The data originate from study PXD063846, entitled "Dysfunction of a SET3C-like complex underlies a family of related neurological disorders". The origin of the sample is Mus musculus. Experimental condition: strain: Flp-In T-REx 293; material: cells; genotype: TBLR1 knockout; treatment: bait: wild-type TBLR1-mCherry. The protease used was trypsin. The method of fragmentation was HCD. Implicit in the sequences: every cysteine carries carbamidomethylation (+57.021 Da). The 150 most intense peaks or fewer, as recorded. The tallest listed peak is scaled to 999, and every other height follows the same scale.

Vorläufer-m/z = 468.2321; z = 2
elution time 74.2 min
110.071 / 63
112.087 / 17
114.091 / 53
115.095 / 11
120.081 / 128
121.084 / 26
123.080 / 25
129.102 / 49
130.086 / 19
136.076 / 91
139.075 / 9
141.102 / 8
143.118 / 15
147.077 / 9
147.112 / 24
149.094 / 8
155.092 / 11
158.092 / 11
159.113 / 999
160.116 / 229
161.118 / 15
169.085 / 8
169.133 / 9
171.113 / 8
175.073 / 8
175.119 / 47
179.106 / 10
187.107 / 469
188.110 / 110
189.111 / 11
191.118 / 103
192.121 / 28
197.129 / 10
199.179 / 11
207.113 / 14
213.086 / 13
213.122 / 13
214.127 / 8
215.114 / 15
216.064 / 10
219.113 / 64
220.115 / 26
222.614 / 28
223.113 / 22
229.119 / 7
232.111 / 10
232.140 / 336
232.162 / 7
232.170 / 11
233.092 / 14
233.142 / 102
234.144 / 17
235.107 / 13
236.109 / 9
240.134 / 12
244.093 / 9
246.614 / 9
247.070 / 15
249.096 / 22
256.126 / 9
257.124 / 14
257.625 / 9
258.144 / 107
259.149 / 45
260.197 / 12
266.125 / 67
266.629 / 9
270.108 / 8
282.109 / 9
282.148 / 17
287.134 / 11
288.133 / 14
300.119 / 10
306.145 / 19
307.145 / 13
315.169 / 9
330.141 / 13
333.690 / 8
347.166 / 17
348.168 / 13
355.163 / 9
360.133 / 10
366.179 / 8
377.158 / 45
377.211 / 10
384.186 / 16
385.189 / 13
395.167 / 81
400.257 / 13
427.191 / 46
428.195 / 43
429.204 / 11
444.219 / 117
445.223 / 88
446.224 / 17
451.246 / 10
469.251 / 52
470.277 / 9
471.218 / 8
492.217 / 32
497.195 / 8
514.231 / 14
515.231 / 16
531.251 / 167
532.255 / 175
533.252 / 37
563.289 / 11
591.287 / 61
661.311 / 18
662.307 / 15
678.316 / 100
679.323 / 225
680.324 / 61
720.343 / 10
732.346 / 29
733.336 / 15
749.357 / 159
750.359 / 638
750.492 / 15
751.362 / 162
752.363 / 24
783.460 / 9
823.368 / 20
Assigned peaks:
mz,ion
175.119,y1 +R
232.140,y2 +G
347.166,y3 +D
444.219,y4 +P
222.614,y4^2
531.251,y5 +S
678.316,y6 +F
749.357,y7 +A
187.107,b2 +SV
258.144,b3 +A
158.092,y1-NH3
215.114,y2-NH3
330.141,y3-NH3
427.191,y4-NH3
257.124,y5-H2O^2
366.179,y7-H2O^2
240.134,b3-H2O
159.113,a2
143.118,int. VA-CO
171.113,int. VA
191.118,int. AF-CO
207.113,int. FS-CO
213.086,int. PD
219.113,int. AF
235.107,int. FS
270.108,int. PDG
282.109,int. SPD-H2O
288.133,int. AFS-H2O
300.119,int. SPD
306.145,int. AFS
112.087,immonium R-NH3
120.081,immonium F
121.084,immonium F isotope
160.116,a2 isotope
161.118,a2 2nd isotope
188.110,b2 isotope
192.121,int. AF-CO isotope
257.625,y5-H2O^2 isotope
259.149,b3 isotope
Best hit: SVAFSPDGR, high, 99%
Modifications: none | Calculated monoisotopic mass: 934.4508 Da | Precursor error: -1.3 ppm | Matched intensity: 55% | Bond coverage: 7 of 8 | From protein: F-box-like/WD repeat-containing protein TBL1XR1 (Tbl1xr1, Q8BHJ5) | Location: 447-455 | Organism: Mus musculus | Neutral mass: 934.450 Da | Specificity: one end was not made by the enzyme | Order not fixed by the main ion series: S1-V2